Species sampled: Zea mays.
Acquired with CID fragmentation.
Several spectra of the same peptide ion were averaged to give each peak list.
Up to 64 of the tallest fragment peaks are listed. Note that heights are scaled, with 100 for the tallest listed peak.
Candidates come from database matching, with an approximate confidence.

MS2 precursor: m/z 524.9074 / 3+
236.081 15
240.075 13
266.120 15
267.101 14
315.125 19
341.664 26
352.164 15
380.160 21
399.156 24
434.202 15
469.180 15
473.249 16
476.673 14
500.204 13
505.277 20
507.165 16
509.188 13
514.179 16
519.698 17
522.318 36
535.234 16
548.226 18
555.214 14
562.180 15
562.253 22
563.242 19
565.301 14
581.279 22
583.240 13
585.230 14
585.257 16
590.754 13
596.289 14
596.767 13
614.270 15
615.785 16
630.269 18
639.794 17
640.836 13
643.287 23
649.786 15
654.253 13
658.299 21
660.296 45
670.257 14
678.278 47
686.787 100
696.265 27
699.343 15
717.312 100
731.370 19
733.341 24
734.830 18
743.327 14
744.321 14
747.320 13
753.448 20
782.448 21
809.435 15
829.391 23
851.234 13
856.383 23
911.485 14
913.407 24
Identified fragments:
563.242 → y4
660.296 → y5 +P
717.312 → y6 +G
686.787 → y11²⁺
743.327 → y12²⁺ +I
856.383 → b7
913.407 → b8 +G
678.278 → y11-NH3²⁺
734.830 → y12-NH3²⁺
434.202 → b4-H2O
562.253 → b5-H2O
380.160 → int(NHQ)
399.156 → int(PWN(deam))
Match: SINHQFEGPWN(deam)DK
Reliability: 90%
PTMs: deamidation on N11
Calculated mass: 1571.7005 Da
Explained intensity: 35%
Bonds covered: 5 of 12
Residues the ladder does not order: N3-E7, W10-K13